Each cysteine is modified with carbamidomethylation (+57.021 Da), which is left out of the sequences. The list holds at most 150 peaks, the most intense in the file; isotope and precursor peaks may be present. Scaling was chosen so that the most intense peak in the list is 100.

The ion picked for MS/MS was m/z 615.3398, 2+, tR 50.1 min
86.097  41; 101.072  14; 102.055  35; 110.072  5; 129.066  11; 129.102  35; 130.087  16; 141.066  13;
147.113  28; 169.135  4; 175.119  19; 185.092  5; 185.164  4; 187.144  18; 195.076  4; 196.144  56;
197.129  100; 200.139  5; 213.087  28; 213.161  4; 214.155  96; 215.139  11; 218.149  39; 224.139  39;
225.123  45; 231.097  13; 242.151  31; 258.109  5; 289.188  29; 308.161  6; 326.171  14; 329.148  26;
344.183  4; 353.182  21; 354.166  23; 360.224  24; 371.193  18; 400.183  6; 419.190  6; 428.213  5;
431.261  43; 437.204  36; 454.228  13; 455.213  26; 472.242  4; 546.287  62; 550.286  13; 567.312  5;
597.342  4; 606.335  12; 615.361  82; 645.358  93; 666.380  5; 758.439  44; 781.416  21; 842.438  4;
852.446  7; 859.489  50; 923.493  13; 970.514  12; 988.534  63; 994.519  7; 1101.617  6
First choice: QLETLVDAAAAK
Match confidence: firm
Modified residues: none
Calculated mass: 1228.6663 Da
Error: -1.0 ppm
Bonds covered: 11 of 11
Residues the ladder does not order: none
Assignments: {"147.113": "y1", "218.149": "y2", "289.188": "y3", "360.224": "y4", "431.261": "y5", "546.287": "y6", "645.358": "y7", "758.439": "y8", "859.489": "y9", "988.534": "y10", "1101.617": "y11", "242.151": "b2", "371.193": "b3", "472.242": "b4", "129.102": "y1-H2O", "130.087": "y1-NH3", "200.139": "y2-H2O", "970.514": "y10-H2O", "224.139": "b2-H2O", "225.123": "b2-NH3", "353.182": "b3-H2O", "354.166": "b3-NH3", "454.228": "b4-H2O", "455.213": "b4-NH3", "567.312": "b5-H2O", "666.380": "b6-H2O", "781.416": "b7-H2O", "852.446": "b8-H2O", "923.493": "b9-H2O", "994.519": "b10-H2O", "101.072": "a1", "214.155": "a2", "606.335": "precursor-H2O 2+", "185.164": "internal LV-CO", "187.144": "internal TL-CO", "197.129": "internal TL-H2O", "213.087": "internal ET-H2O", "213.161": "internal LV", "215.139": "internal TL", "231.097": "internal ET", "258.109": "internal DAA", "326.171": "internal LET-H2O", "329.148": "internal DAAA", "344.183": "internal LET", "86.097": "imm(L/I)", "102.055": "imm(E)"}

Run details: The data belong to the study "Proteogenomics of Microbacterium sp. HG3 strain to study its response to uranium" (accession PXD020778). The sample was sourced from Microbacterium sp. Sample conditions: strain: HG3. The proteins were cleaved with trypsin. Analysis was carried out on Q Exactive HF.